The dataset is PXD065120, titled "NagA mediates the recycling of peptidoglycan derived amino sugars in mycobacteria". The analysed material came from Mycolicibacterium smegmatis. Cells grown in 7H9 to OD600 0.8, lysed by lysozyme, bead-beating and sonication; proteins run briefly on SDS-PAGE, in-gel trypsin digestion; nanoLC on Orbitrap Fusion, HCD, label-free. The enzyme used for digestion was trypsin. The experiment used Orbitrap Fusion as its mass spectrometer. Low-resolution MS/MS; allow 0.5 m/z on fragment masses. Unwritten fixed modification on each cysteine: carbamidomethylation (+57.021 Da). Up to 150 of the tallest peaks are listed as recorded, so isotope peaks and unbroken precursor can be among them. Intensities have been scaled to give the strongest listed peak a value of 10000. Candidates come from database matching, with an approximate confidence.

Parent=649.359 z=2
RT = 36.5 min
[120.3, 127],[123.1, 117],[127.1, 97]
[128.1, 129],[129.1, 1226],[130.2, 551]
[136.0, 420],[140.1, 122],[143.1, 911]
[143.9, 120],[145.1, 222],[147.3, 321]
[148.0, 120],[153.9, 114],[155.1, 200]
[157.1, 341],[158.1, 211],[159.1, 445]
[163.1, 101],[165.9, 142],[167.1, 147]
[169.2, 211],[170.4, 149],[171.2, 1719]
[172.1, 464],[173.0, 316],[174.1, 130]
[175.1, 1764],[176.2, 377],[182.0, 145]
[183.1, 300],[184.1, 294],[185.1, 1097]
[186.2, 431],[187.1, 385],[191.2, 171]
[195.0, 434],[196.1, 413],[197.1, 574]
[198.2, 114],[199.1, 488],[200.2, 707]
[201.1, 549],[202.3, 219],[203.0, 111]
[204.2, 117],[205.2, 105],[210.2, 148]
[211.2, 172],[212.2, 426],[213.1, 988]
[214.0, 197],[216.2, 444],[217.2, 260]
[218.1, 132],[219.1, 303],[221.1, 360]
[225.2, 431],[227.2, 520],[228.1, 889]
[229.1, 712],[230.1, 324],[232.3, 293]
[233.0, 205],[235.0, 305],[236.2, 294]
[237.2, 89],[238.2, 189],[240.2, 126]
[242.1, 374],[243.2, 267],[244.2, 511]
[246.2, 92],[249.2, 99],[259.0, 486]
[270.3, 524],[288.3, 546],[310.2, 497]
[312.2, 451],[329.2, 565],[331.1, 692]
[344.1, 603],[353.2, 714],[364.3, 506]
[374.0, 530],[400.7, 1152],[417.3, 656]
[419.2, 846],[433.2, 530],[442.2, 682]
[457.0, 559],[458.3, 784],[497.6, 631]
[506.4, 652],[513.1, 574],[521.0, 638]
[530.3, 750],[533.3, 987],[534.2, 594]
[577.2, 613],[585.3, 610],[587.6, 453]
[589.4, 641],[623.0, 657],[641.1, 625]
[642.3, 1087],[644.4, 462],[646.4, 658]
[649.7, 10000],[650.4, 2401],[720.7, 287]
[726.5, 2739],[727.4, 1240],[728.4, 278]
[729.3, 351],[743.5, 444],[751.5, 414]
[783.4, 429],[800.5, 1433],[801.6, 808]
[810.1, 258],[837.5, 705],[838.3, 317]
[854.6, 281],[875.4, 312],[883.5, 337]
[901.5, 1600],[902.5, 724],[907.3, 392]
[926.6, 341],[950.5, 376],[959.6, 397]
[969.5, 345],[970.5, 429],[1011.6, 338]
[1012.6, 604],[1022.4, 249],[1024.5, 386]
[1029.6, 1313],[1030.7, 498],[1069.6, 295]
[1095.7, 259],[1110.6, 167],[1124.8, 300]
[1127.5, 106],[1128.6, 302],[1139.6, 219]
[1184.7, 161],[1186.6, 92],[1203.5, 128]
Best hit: LDNIEGLTLGPR [fair] or IDSGAQPVIGVNK [speculative]
Ions assigned for the first candidate: y1 (175.1); b6 (642.3); y4 (442.2); b5 (585.3); y3 (329.2); y3-17 (312.2); b9 (969.5); y1-18 (157.1); y10 (1069.6); b2-18 (211.2); y11 (1184.7)